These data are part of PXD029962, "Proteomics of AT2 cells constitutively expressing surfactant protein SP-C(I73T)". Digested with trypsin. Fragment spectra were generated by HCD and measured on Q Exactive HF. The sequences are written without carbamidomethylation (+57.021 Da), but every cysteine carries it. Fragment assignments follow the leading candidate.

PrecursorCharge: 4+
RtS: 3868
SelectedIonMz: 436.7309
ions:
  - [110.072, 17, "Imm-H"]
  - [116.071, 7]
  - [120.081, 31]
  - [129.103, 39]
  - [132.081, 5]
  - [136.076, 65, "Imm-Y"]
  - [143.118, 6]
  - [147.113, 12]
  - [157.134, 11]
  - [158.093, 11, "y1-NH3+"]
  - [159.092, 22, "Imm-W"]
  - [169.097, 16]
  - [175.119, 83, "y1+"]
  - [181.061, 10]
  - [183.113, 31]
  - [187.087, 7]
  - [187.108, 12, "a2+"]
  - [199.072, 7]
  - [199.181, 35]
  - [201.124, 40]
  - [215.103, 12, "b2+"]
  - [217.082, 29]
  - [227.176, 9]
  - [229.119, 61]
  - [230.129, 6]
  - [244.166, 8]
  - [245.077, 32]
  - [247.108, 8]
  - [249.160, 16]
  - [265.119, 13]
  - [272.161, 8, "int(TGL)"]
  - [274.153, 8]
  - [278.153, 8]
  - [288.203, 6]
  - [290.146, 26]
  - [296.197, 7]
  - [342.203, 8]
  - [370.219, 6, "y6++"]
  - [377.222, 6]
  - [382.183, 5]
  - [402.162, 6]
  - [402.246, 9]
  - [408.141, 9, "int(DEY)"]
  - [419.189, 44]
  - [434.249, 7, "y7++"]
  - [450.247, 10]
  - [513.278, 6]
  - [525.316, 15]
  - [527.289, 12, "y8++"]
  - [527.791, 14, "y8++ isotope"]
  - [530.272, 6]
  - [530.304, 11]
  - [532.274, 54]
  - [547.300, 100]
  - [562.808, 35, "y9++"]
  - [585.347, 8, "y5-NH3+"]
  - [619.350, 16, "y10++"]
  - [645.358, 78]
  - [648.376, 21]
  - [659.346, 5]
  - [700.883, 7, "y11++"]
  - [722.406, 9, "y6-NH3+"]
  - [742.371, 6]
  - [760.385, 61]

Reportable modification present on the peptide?
None to report.

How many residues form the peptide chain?
The peptide has 14 residues.

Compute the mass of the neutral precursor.
It is 1742.894 Da, since (m/z − 1.00728) × 4 gives that value.

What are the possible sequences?
VDEYLAWQHTGLRR
Confidence: 0.99
Not ruled out: none in contention

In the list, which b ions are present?
b2.